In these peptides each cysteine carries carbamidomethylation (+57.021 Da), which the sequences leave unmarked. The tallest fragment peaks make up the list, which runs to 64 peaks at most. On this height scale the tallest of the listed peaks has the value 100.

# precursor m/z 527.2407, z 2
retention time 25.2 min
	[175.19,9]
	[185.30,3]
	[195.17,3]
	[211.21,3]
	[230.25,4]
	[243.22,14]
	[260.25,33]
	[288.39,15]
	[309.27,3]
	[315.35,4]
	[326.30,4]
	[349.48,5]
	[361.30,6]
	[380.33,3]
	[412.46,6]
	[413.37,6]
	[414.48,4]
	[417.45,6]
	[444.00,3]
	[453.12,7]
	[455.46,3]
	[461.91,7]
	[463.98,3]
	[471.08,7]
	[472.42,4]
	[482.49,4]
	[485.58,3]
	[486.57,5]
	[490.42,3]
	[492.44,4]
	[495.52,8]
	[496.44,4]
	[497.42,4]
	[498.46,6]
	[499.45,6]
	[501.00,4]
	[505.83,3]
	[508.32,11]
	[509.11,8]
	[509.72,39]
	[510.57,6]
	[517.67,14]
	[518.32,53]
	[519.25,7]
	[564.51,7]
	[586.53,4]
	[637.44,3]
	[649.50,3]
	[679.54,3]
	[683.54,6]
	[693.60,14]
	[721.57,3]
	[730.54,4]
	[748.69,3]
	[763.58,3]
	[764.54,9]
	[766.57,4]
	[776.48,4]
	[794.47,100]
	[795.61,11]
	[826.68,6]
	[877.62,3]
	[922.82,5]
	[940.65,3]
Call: MQTEM(+15.99)ELR (confidence 0.99)
Modifications: oxidation on M5 | Calculated monoisotopic mass: 1052.4631 Da | Explained intensity: 52% | Protein: Histone-lysine N-methyltransferase Smyd1 (Smyd1, P97443) | Residues: 442-449 | Species: Mus musculus | Observed mass: 1052.467 Da | Order not shown by the fragments: M1-Q2
Fragment matches:
mz,ion
175.19,y1
243.22,b2-NH3
260.25,b2
288.39,y2
361.30,b3
417.45,y3
472.42,b4-H2O
490.42,b4
518.32,parent-H2O++
564.51,y4
637.44,b5
693.60,y5
766.57,b6
776.48,y6-H2O
794.47,y6
795.61,y6 M+1

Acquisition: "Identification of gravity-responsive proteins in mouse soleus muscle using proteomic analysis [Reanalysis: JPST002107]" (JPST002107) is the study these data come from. Derived from Mus musculus. Digestion of the proteins employed trypsin. For these measurements the instrument was LTQ Orbitrap Elite and fragmentation was done by CID. Fragments were measured at unit resolution, so match them within 0.5 m/z.